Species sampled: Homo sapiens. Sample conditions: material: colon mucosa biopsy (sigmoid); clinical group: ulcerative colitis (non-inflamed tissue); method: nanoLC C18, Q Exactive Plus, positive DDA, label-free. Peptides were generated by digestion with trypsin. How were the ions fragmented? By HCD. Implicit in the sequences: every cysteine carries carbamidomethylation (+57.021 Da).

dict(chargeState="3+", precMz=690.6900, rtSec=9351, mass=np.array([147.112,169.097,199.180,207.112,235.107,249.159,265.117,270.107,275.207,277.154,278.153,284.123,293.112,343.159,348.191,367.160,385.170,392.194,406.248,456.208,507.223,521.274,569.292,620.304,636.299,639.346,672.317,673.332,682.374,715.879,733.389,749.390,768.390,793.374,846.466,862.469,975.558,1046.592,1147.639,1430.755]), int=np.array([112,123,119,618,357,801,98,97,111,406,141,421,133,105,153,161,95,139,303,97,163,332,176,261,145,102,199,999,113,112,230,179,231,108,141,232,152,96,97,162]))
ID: LYAYEPADTALLLDN[Deamidated]MKK, probable
Mods: deamidation on N15
Elemental formula: C94H148N20O30S
Calculated monoisotopic mass: 2069.0391 Da
Error: +4.4 ppm
Share of listed intensity explained: 47%
Source protein: Anterior gradient protein 2 homolog (AGR2, O95994)
Position in protein: 149-166
Measured neutral mass: 2069.048 Da
Stretches of unproven order: L1-Y2, Y4-E5, P6-D8
Ion assignments: y1 (147.112), y2 (275.207), y3 (406.248), y4 (521.274), y5 (636.299), y6 (749.390), y7 (862.469), y8 (975.558), y9 (1046.592), y10 (1147.639), y13 (1430.755), y13++ (715.879), b2 (277.154), b3 (348.191), a2 (249.159), int PAD (284.123), int PADT (385.170), int PADTA (456.208), int PADTAL (569.292)